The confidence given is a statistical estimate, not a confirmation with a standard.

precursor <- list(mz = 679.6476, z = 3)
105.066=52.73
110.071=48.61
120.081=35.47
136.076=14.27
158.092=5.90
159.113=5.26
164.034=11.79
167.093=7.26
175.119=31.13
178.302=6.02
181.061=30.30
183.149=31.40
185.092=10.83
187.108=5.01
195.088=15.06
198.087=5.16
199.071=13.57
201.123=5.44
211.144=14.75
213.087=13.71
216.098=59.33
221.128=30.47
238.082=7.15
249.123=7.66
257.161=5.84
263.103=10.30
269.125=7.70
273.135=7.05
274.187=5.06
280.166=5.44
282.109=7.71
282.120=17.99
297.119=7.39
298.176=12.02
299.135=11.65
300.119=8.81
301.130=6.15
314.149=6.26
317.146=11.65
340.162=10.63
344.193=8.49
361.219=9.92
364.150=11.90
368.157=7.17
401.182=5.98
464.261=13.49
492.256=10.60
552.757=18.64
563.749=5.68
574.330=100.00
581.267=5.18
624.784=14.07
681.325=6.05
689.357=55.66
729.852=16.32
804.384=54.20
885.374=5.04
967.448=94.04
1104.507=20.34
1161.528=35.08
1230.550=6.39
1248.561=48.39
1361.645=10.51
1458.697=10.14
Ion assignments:
175.119  y(1) +R
274.187  y(2) +V
361.219  y(3) +S
574.330  y(6) +GGV
689.357  y(7) +D
804.384  y(8) +D
967.448  y(9) +Y
1104.507  y(10) +H
552.757  y(10)(2+)
1161.528  y(11) +G
581.267  y(11)(2+)
1248.561  y(12) +S
624.784  y(12)(2+)
1361.645  y(13) +L
681.325  y(13)(2+)
1458.697  y(14) +P
729.852  y(14)(2+)
216.098  b(2) +SQ
317.146  b(3) +T
158.092  y(1)-17
257.161  y(2)-17
344.193  y(3)-17
1230.550  y(12)-18
198.087  b(2)-18
199.071  b(2)-17
299.135  b(3)-18
300.119  b(3)-17
159.113  internal VS-28
167.093  internal GH-28
183.149  internal PL-28
185.092  internal DP-28
187.108  internal VS
195.088  internal GH
201.123  internal LS
211.144  internal PL
213.087  internal DP
221.128  internal TF-28
249.123  internal TF
263.103  internal FD
273.135  internal HY-28
280.166  internal PLS-18
282.120  internal SGH
298.176  internal PLS
301.130  internal HY
364.150  internal TFD
492.256  internal PLSGH
110.071  imm(H)
120.081  imm(F)
136.076  imm(Y)
Match: SQTFDPLSGHYDDGGVSVR, probability 0.99
Modified residues: none; Molecular formula: C87H129N25O32; Theoretical neutral mass: 2035.9235 Da; Mass error: -1.3 ppm; Explained intensity: 84%; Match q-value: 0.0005; Species: Scylla paramamosain; Measured neutral mass: 2035.921 Da; Peptide ends: one end was not made by the enzyme

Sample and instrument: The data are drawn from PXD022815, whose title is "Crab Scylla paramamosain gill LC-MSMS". The sample is from Scylla paramamosain. Enzyme: trypsin. Instrument: Orbitrap Fusion Lumos (fragmentation by HCD).